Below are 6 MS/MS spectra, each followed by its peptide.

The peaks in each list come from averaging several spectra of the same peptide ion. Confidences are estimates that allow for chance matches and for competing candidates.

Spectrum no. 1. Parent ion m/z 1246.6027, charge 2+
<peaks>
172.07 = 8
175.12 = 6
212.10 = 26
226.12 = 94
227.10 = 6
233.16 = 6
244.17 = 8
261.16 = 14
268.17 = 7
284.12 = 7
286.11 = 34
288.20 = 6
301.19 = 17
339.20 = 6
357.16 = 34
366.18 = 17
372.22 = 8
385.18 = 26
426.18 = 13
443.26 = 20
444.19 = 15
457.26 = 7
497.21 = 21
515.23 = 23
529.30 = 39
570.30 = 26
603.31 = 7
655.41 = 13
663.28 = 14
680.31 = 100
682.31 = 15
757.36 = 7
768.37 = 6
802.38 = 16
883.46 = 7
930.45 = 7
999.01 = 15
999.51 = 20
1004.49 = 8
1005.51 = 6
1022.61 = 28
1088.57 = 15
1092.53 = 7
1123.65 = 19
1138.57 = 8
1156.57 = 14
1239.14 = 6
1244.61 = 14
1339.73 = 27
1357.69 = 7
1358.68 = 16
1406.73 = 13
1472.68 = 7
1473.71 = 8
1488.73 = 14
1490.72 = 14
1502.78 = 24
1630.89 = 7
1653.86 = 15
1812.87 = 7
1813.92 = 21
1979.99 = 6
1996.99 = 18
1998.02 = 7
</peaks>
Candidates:
* IAATMENAQKGEIMPNIPQMSAF (confidence 0.90)
Modifications: none
Protein: Maltose/maltodextrin-binding periplasmic protein (malE, P0AEX9)
Position in protein: 343-365
Order not fixed by the main ion series: I1-A8, K10-E12, P15-I17, P18-F23
Fragment assignments:
<peaks>
172.07 = 8 (n/a)
175.12 = 6 (n/a)
212.10 = 26 (n/a)
226.12 = 94 (n/a)
227.10 = 6 (n/a)
233.16 = 6 (n/a)
244.17 = 8 (n/a)
261.16 = 14 (n/a)
268.17 = 7 (n/a)
284.12 = 7 (n/a)
286.11 = 34 (n/a)
288.20 = 6 (n/a)
301.19 = 17 (n/a)
339.20 = 6 (b4-H2O)
357.16 = 34 (n/a)
366.18 = 17 (n/a)
372.22 = 8 (n/a)
385.18 = 26 (n/a)
426.18 = 13 (n/a)
443.26 = 20 (n/a)
444.19 = 15 (n/a)
457.26 = 7 (n/a)
497.21 = 21 (n/a)
515.23 = 23 (n/a)
529.30 = 39 (n/a)
570.30 = 26 (n/a)
603.31 = 7 (n/a)
655.41 = 13 (n/a)
663.28 = 14 (y6-NH3)
680.31 = 100 (y6)
682.31 = 15 (n/a)
757.36 = 7 (n/a)
768.37 = 6 (n/a)
802.38 = 16 (b8)
883.46 = 7 (n/a)
930.45 = 7 (b9)
999.01 = 15 (n/a)
999.51 = 20 (n/a)
1004.49 = 8 (y9)
1005.51 = 6 (y9 isotope)
1022.61 = 28 (n/a)
1088.57 = 15 (n/a)
1092.53 = 7 (n/a)
1123.65 = 19 (n/a)
1138.57 = 8 (n/a)
1156.57 = 14 (n/a)
1239.14 = 6 (n/a)
1244.61 = 14 (b12)
1339.73 = 27 (n/a)
1357.69 = 7 (b13)
1358.68 = 16 (n/a)
1406.73 = 13 (n/a)
1472.68 = 7 (n/a)
1473.71 = 8 (n/a)
1488.73 = 14 (b14)
1490.72 = 14 (n/a)
1502.78 = 24 (n/a)
1630.89 = 7 (n/a)
1653.86 = 15 (n/a)
1812.87 = 7 (b17)
1813.92 = 21 (n/a)
1979.99 = 6 (n/a)
1996.99 = 18 (n/a)
1998.02 = 7 (n/a)
</peaks>

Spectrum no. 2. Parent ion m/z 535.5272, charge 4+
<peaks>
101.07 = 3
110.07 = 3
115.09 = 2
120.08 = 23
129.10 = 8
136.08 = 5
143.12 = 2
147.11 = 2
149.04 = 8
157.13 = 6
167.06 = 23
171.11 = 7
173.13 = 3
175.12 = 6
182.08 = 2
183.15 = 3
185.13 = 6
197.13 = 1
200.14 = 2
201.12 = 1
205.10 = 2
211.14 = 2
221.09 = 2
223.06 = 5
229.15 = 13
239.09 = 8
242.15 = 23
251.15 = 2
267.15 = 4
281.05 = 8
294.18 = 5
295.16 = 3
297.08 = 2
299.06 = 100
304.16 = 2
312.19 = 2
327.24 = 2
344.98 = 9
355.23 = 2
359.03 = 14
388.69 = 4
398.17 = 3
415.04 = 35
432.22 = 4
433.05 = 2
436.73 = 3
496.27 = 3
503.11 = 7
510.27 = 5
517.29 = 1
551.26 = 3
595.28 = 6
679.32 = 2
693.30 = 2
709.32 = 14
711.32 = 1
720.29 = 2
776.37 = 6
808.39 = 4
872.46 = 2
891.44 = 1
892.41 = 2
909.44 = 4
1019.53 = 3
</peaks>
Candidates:
* KAKPGQDFFPLTVN[Deamidated]YQER (confidence 0.90)
Modifications: deamidation on N14
Protein: Polyribonucleotide nucleotidyltransferase (pnp, P05055)
Position in protein: 49-66
Order not fixed by the main ion series: K1-A2, K3-F8, P10-N14
Fragment assignments:
<peaks>
101.07 = 3 (immonium Q)
110.07 = 3 (n/a)
115.09 = 2 (n/a)
120.08 = 23 (immonium F)
129.10 = 8 (n/a)
136.08 = 5 (immonium Y)
143.12 = 2 (n/a)
147.11 = 2 (n/a)
149.04 = 8 (n/a)
157.13 = 6 (n/a)
167.06 = 23 (n/a)
171.11 = 7 (n/a)
173.13 = 3 (n/a)
175.12 = 6 (y1)
182.08 = 2 (n/a)
183.15 = 3 (n/a)
185.13 = 6 (n/a)
197.13 = 1 (n/a)
200.14 = 2 (b2)
201.12 = 1 (n/a)
205.10 = 2 (n/a)
211.14 = 2 (n/a)
221.09 = 2 (n/a)
223.06 = 5 (n/a)
229.15 = 13 (n/a)
239.09 = 8 (n/a)
242.15 = 23 (n/a)
251.15 = 2 (n/a)
267.15 = 4 (n/a)
281.05 = 8 (n/a)
294.18 = 5 (n/a)
295.16 = 3 (n/a)
297.08 = 2 (n/a)
299.06 = 100 (n/a)
304.16 = 2 (y2)
312.19 = 2 (n/a)
327.24 = 2 (n/a)
344.98 = 9 (n/a)
355.23 = 2 (n/a)
359.03 = 14 (n/a)
388.69 = 4 (n/a)
398.17 = 3 (n/a)
415.04 = 35 (n/a)
432.22 = 4 (y3)
433.05 = 2 (n/a)
436.73 = 3 (b8++)
496.27 = 3 (n/a)
503.11 = 7 (n/a)
510.27 = 5 (b9++)
517.29 = 1 (n/a)
551.26 = 3 (n/a)
595.28 = 6 (y4)
679.32 = 2 (n/a)
693.30 = 2 (n/a)
709.32 = 14 (n/a)
711.32 = 1 (n/a)
720.29 = 2 (n/a)
776.37 = 6 (n/a)
808.39 = 4 (n/a)
872.46 = 2 (b8)
891.44 = 1 (n/a)
892.41 = 2 (y7-H2O)
909.44 = 4 (n/a)
1019.53 = 3 (b9)
</peaks>

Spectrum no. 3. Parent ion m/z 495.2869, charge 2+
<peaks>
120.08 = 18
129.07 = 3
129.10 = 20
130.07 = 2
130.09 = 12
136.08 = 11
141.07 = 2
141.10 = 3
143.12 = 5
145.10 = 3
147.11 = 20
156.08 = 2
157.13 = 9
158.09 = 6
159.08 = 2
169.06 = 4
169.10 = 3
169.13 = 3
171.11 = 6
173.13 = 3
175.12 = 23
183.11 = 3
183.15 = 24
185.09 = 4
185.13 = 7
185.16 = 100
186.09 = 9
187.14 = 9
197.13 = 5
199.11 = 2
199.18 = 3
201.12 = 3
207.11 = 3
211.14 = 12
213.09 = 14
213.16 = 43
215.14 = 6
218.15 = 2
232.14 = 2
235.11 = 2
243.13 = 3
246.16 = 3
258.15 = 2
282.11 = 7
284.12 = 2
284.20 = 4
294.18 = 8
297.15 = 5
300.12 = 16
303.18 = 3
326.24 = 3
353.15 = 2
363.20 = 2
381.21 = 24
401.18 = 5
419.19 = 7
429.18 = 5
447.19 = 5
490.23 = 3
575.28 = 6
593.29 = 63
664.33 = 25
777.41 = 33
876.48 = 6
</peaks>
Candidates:
* IVIAPDSFK (confidence 0.99)
Modifications: none
Protein: Glycerate 3-kinase (glxK, P77364)
Position in protein: 3-11
Order not fixed by the main ion series: P5-D6
Fragment assignments:
<peaks>
120.08 = 18 (immonium F)
129.07 = 3 (n/a)
129.10 = 20 (y1-H2O)
130.07 = 2 (n/a)
130.09 = 12 (y1-NH3)
136.08 = 11 (n/a)
141.07 = 2 (n/a)
141.10 = 3 (internal AP-CO)
143.12 = 5 (n/a)
145.10 = 3 (n/a)
147.11 = 20 (y1)
156.08 = 2 (n/a)
157.13 = 9 (internal IA-CO)
158.09 = 6 (n/a)
159.08 = 2 (n/a)
169.06 = 4 (n/a)
169.10 = 3 (internal AP)
169.13 = 3 (n/a)
171.11 = 6 (n/a)
173.13 = 3 (n/a)
175.12 = 23 (n/a)
183.11 = 3 (n/a)
183.15 = 24 (n/a)
185.09 = 4 (internal PD-CO)
185.13 = 7 (internal IA)
185.16 = 100 (a2)
186.09 = 9 (n/a)
187.14 = 9 (n/a)
197.13 = 5 (n/a)
199.11 = 2 (n/a)
199.18 = 3 (n/a)
201.12 = 3 (n/a)
207.11 = 3 (internal SF-CO)
211.14 = 12 (n/a)
213.09 = 14 (internal PD)
213.16 = 43 (b2)
215.14 = 6 (n/a)
218.15 = 2 (n/a)
232.14 = 2 (n/a)
235.11 = 2 (internal SF)
243.13 = 3 (n/a)
246.16 = 3 (n/a)
258.15 = 2 (n/a)
282.11 = 7 (internal PDS-H2O)
284.12 = 2 (internal APD)
284.20 = 4 (internal VIA)
294.18 = 8 (y2)
297.15 = 5 (y5++)
300.12 = 16 (internal PDS)
303.18 = 3 (n/a)
326.24 = 3 (b3)
353.15 = 2 (n/a)
363.20 = 2 (y3-H2O)
381.21 = 24 (y3)
401.18 = 5 (n/a)
419.19 = 7 (n/a)
429.18 = 5 (n/a)
447.19 = 5 (internal PDSF)
490.23 = 3 (n/a)
575.28 = 6 (y5-H2O)
593.29 = 63 (y5)
664.33 = 25 (y6)
777.41 = 33 (y7)
876.48 = 6 (y8)
</peaks>

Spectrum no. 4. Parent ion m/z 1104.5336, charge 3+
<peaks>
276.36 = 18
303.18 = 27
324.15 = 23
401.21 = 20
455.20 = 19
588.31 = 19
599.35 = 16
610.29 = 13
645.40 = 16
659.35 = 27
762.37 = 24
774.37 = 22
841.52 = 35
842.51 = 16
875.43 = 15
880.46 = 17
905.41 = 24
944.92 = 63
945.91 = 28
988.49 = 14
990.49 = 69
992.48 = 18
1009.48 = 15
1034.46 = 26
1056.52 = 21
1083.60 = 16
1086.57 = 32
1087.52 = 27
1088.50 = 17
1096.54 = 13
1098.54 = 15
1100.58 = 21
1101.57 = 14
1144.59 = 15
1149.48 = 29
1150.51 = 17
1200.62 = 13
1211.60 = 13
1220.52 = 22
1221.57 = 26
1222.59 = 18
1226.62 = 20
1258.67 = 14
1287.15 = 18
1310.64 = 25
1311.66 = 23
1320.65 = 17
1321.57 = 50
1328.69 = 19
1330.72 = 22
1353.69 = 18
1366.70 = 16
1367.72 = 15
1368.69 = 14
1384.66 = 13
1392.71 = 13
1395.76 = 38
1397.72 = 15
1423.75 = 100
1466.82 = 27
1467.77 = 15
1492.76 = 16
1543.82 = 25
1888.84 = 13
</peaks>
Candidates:
* IVNSFYRPWFLPPEMITADEMDAGLDAGR (confidence 0.90)
Modifications: none
Protein: Inner membrane transport permease YhhJ (yhhJ, P0AGH1)
Position in protein: 66-94
Order not fixed by the main ion series: I1-R7, P8-L11, P12-I16, G24-D26, A27-R29
Fragment assignments:
<peaks>
276.36 = 18 (n/a)
303.18 = 27 (y3)
324.15 = 23 (internal PPE)
401.21 = 20 (n/a)
455.20 = 19 (internal PPEM)
588.31 = 19 (y6)
599.35 = 16 (n/a)
610.29 = 13 (n/a)
645.40 = 16 (n/a)
659.35 = 27 (y7)
762.37 = 24 (n/a)
774.37 = 22 (y8)
841.52 = 35 (n/a)
842.51 = 16 (n/a)
875.43 = 15 (n/a)
880.46 = 17 (b7)
905.41 = 24 (y9)
944.92 = 63 (y18++)
945.91 = 28 (n/a)
988.49 = 14 (n/a)
990.49 = 69 (n/a)
992.48 = 18 (n/a)
1009.48 = 15 (n/a)
1034.46 = 26 (y10)
1056.52 = 21 (n/a)
1083.60 = 16 (n/a)
1086.57 = 32 (n/a)
1087.52 = 27 (n/a)
1088.50 = 17 (n/a)
1096.54 = 13 (n/a)
1098.54 = 15 (prec-H2O+++)
1100.58 = 21 (n/a)
1101.57 = 14 (n/a)
1144.59 = 15 (n/a)
1149.48 = 29 (y11)
1150.51 = 17 (y11 isotope)
1200.62 = 13 (n/a)
1211.60 = 13 (n/a)
1220.52 = 22 (y12)
1221.57 = 26 (n/a)
1222.59 = 18 (n/a)
1226.62 = 20 (n/a)
1258.67 = 14 (n/a)
1287.15 = 18 (n/a)
1310.64 = 25 (n/a)
1311.66 = 23 (n/a)
1320.65 = 17 (n/a)
1321.57 = 50 (y13)
1328.69 = 19 (n/a)
1330.72 = 22 (n/a)
1353.69 = 18 (n/a)
1366.70 = 16 (n/a)
1367.72 = 15 (n/a)
1368.69 = 14 (n/a)
1384.66 = 13 (n/a)
1392.71 = 13 (n/a)
1395.76 = 38 (a11)
1397.72 = 15 (n/a)
1423.75 = 100 (b11)
1466.82 = 27 (n/a)
1467.77 = 15 (n/a)
1492.76 = 16 (n/a)
1543.82 = 25 (n/a)
1888.84 = 13 (y18)
</peaks>

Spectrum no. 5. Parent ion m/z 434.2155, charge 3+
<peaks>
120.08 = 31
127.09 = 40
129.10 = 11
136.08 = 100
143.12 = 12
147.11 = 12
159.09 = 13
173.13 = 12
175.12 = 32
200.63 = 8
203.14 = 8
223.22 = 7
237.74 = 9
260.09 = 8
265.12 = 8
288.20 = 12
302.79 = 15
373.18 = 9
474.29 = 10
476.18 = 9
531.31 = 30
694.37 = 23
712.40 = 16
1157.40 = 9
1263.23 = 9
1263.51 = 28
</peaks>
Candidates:
* ISGDYAYGWLR (confidence 0.99)
Modifications: none
Protein: Peptide chain release factor RF2 (prfB, P07012)
Position in protein: 183-193
Order not fixed by the main ion series: I1-D4, Y5-A6
Fragment assignments:
<peaks>
120.08 = 31 (n/a)
127.09 = 40 (n/a)
129.10 = 11 (n/a)
136.08 = 100 (immonium Y)
143.12 = 12 (n/a)
147.11 = 12 (n/a)
159.09 = 13 (immonium W)
173.13 = 12 (a2)
175.12 = 32 (y1)
200.63 = 8 (n/a)
203.14 = 8 (n/a)
223.22 = 7 (n/a)
237.74 = 9 (n/a)
260.09 = 8 (internal SGD)
265.12 = 8 (n/a)
288.20 = 12 (y2)
302.79 = 15 (n/a)
373.18 = 9 (b4)
474.29 = 10 (y3)
476.18 = 9 (n/a)
531.31 = 30 (y4)
694.37 = 23 (y5)
712.40 = 16 (n/a)
1157.40 = 9 (n/a)
1263.23 = 9 (n/a)
1263.51 = 28 (n/a)
</peaks>

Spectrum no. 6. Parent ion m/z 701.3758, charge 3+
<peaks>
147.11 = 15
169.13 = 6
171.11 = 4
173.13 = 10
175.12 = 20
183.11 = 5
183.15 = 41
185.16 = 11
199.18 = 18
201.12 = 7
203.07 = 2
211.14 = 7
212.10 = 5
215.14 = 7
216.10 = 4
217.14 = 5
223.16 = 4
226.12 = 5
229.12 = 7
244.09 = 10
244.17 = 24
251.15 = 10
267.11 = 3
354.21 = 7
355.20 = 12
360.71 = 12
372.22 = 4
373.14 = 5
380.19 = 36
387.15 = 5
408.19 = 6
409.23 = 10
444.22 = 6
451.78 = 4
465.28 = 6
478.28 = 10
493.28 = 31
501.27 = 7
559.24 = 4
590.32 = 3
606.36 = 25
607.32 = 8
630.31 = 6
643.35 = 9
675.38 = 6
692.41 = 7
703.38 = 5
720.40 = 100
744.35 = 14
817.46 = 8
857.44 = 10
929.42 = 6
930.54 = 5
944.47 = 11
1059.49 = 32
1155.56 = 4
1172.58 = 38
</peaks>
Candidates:
* IEHLINPILN[Deamidated]SLNEEQPK (confidence 0.99)
Modifications: deamidation on N10
Protein: Flagellar motor switch protein FliM (fliM, P06974)
Position in protein: 317-334
Order not fixed by the main ion series: I1-H3
Fragment assignments:
<peaks>
147.11 = 15 (y1)
169.13 = 6 (n/a)
171.11 = 4 (n/a)
173.13 = 10 (internal SL-CO)
175.12 = 20 (n/a)
183.11 = 5 (internal SL-H2O)
183.15 = 41 (internal PI-CO)
185.16 = 11 (n/a)
199.18 = 18 (n/a)
201.12 = 7 (internal SL)
203.07 = 2 (internal N[Deamidated]S)
211.14 = 7 (internal PI)
212.10 = 5 (internal NP)
215.14 = 7 (a2)
216.10 = 4 (internal NE-CO)
217.14 = 5 (n/a)
223.16 = 4 (internal HL-CO)
226.12 = 5 (internal QP)
229.12 = 7 (internal LN[Deamidated])
244.09 = 10 (internal NE)
244.17 = 24 (y2)
251.15 = 10 (internal HL)
267.11 = 3 (internal EH)
354.21 = 7 (y3-H2O)
355.20 = 12 (y3-NH3)
360.71 = 12 (b6++)
372.22 = 4 (y3)
373.14 = 5 (internal NEE)
380.19 = 36 (b3)
387.15 = 5 (internal EEQ)
408.19 = 6 (n/a)
409.23 = 10 (b7++)
444.22 = 6 (n/a)
451.78 = 4 (n/a)
465.28 = 6 (a4)
478.28 = 10 (internal HLIN)
493.28 = 31 (b4)
501.27 = 7 (y4)
559.24 = 4 (n/a)
590.32 = 3 (n/a)
606.36 = 25 (b5)
607.32 = 8 (n/a)
630.31 = 6 (y5)
643.35 = 9 (n/a)
675.38 = 6 (n/a)
692.41 = 7 (a6)
703.38 = 5 (b6-NH3)
720.40 = 100 (b6)
744.35 = 14 (y6)
817.46 = 8 (b7)
857.44 = 10 (y7)
929.42 = 6 (n/a)
930.54 = 5 (b8)
944.47 = 11 (y8)
1059.49 = 32 (y9)
1155.56 = 4 (y10-NH3)
1172.58 = 38 (y10)
</peaks>

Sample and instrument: The analysed material came from Escherichia coli. The data were collected using HCD fragmentation.